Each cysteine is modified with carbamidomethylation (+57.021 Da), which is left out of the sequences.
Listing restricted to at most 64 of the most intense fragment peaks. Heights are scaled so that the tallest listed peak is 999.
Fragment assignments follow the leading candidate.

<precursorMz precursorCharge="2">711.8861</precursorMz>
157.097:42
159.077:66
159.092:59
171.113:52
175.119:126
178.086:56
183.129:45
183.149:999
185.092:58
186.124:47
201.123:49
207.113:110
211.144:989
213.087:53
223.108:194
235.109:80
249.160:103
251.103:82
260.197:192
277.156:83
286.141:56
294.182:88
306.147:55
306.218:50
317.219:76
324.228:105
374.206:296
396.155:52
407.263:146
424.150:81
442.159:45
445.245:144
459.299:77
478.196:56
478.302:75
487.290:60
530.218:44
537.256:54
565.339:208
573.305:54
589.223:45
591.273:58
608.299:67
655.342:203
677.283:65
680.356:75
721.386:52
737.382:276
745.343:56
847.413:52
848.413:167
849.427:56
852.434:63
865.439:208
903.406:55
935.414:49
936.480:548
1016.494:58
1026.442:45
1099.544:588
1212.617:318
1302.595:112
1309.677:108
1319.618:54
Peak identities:
a2 183.149
b2 211.144
y10 1099.544
y9 936.480
y11 1212.617
internal-PLY 374.206
y7 737.382
y8 865.439
y5 565.339
y12++ 655.342
y2 260.197
y8-NH3 848.413
y3 407.263
internal-PLYA 445.245
internal-YA-CO 207.113
y12 1309.677
b3 324.228
internal-LY-CO 249.160
internal-LY 277.156
internal-YA 235.109
a4 459.299
y4 478.302
y6 680.356
internal-SA 159.077
b4 487.290
b10 1016.494
internal-PLYAQ 573.305
b3-H2O 306.218
Best match: IPLYAQGDSAFLK
Probability: 0.99
Modifications: none | Molecular formula: C67H103N15O19 | Theoretical neutral mass: 1421.7555 Da | Backbone bonds with an ion: 11 of 12 | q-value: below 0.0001 | Protein match: Valine--tRNA ligase (valS, Q1LK19) | Residues: 829-841 | Precursor neutral mass: 1421.758 Da

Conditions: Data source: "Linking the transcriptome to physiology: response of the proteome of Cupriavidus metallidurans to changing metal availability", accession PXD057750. Sample: Cupriavidus metallidurans CH34. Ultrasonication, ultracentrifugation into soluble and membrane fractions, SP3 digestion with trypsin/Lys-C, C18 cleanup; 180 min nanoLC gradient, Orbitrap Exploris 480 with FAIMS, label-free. Sample conditions: medium: Tris-buffered mineral salt medium with sodium gluconate. Protease: trypsin. Setup: Orbitrap Exploris 480, HCD.